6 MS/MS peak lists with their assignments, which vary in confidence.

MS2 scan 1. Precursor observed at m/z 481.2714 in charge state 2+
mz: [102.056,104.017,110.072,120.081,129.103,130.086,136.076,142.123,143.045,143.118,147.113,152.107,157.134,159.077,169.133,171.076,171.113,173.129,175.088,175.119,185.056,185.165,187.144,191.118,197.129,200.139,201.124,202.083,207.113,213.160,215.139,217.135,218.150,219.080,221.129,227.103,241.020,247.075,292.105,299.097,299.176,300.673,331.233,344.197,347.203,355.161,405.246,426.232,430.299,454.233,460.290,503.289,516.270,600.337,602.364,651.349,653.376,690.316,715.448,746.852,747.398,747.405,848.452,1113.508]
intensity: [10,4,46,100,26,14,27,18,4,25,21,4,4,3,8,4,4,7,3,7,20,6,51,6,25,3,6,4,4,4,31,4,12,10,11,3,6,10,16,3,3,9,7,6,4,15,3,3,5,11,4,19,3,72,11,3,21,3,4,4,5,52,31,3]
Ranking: unknown

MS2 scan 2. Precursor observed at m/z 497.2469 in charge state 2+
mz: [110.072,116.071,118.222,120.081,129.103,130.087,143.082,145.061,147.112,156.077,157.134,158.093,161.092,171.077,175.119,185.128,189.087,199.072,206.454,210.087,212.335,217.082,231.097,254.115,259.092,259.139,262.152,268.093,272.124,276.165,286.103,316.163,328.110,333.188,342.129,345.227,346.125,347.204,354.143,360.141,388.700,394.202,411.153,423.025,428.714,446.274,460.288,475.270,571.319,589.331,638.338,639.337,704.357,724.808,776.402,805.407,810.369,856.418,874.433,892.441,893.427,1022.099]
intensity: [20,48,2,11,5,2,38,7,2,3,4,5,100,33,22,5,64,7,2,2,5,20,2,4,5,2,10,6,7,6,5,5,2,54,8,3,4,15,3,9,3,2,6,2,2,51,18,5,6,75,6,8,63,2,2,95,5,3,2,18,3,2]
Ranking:
1. TSTDE[+14.0157]IASR	high, 85%
2. other	very low, 15%
Bond coverage: 8 of 8
Interpreted peaks:
- 175.119: y1
- 262.152: y2
- 333.188: y3
- 446.274: y4
- 589.331: y5
- 704.357: y6
- 805.407: y7
- 892.441: y8
- 189.087: b2
- 158.093: y1-17
- 316.163: y3-17
- 571.319: y5-18
- 394.202: y7-18^2+
- 874.433: y8-18
- 171.077: b2-18
- 272.124: b3-18
- 161.092: a2
- 157.134: int. IA-28
- 185.128: int. IA
- 199.072: int. TD-18
- 217.082: int. TD
- 231.097: int. DE[+14.0157]-28
- 259.092: int. DE[+14.0157]
- 342.129: int. TDE[+14.0157]-18
- 360.141: int. TDE[+14.0157]

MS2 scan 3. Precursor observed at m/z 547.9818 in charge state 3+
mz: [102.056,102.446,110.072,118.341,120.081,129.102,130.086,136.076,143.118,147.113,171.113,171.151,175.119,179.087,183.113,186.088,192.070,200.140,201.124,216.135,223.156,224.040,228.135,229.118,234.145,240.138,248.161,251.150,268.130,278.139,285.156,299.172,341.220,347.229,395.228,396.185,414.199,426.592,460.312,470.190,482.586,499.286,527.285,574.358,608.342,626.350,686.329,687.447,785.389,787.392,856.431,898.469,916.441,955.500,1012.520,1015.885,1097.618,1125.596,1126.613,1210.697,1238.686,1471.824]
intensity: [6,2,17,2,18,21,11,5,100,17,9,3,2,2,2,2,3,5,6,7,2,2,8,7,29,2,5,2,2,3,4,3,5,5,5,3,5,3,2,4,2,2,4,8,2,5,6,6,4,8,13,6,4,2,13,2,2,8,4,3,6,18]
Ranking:
1. GID[-18.0106]GFRLDVINLISK	moderate, 65%
2. GIDGFRLD[-18.0106]VINLISK	very low, 20%
Interpreted peaks for the first candidate:
- 147.113: y1
- 234.145: y2
- 347.229: y3
- 460.312: y4
- 574.358: y5
- 687.447: y6
- 1471.824: y13
- 171.113: b2
- 268.130: b3
- 856.431: b8
- 955.500: b9
- 129.102: y1-18
- 130.086: y1-17
- 216.135: y2-18
- 143.118: a2
- 240.138: a3
- 183.113: int. IS-18
- 200.140: int. IN-28
- 201.124: int. IS
- 228.135: int. IN
- 229.118: int. LD
- 341.220: int. INL
- 120.081: immonium F

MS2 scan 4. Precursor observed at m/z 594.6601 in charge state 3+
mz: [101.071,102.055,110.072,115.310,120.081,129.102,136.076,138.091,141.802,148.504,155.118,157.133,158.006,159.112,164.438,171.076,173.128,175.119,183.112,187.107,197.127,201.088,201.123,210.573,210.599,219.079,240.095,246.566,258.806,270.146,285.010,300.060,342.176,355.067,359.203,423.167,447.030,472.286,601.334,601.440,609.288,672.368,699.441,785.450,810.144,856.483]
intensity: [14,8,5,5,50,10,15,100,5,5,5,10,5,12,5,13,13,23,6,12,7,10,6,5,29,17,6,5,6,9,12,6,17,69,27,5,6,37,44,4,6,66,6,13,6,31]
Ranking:
1. TTRLSSRLTNFLESR picked at isotope +1	low, 50%
2. other	low, 50%
Interpreted peaks:
- 175.119: y1
- 359.203: b3
- 472.286: b4
- 342.176: b3-17
- 102.055: immonium E
- 120.081: immonium F

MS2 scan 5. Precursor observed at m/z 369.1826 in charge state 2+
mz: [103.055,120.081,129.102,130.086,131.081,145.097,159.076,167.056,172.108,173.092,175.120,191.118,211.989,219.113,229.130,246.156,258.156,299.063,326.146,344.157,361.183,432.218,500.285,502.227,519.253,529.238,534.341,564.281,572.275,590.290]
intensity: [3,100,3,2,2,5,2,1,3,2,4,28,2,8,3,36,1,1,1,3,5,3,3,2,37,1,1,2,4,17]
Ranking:
1. FASADGR[+14.0157]	high, 85%
2. other	very low, 15%
Bond coverage: 5 of 6
Interpreted peaks:
- 246.156: y2
- 361.183: y3
- 432.218: y4
- 519.253: y5
- 590.290: y6
- 219.113: b2
- 172.108: y1-17
- 229.130: y2-17
- 344.157: y3-17
- 502.227: y5-17
- 572.275: y6-18
- 191.118: a2
- 131.081: int. AS-28
- 159.076: int. AS
- 120.081: immonium F

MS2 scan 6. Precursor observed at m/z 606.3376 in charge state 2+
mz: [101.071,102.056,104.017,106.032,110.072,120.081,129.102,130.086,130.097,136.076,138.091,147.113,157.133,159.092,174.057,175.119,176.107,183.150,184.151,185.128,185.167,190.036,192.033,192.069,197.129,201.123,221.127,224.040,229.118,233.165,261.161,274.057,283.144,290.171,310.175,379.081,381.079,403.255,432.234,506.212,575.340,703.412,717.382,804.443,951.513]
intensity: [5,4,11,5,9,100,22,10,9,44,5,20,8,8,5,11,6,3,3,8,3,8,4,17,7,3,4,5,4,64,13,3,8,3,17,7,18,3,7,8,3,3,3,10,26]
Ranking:
1. FIFTQTALE[+14.0157]K	high, 90%
Bond coverage: 6 of 9
Interpreted peaks:
- 147.113: y1
- 290.171: y2
- 403.255: y3
- 575.340: y5
- 804.443: y7
- 951.513: y8
- 261.161: b2
- 129.102: y1-18
- 130.086: y1-17
- 233.165: a2
- 157.133: int. AL-28
- 185.128: int. AL
- 101.071: immonium Q
- 120.081: immonium F

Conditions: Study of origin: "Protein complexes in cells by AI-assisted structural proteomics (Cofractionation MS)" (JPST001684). The sample was obtained from Bacillus subtilis subsp. subtilis str. 168. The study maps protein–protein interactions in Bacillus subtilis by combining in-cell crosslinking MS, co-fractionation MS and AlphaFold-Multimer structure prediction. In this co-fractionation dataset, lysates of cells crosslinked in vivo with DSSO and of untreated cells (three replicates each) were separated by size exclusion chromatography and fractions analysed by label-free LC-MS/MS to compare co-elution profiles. Peptides were produced with trypsin as the protease. Acquisition was done on Q Exactive.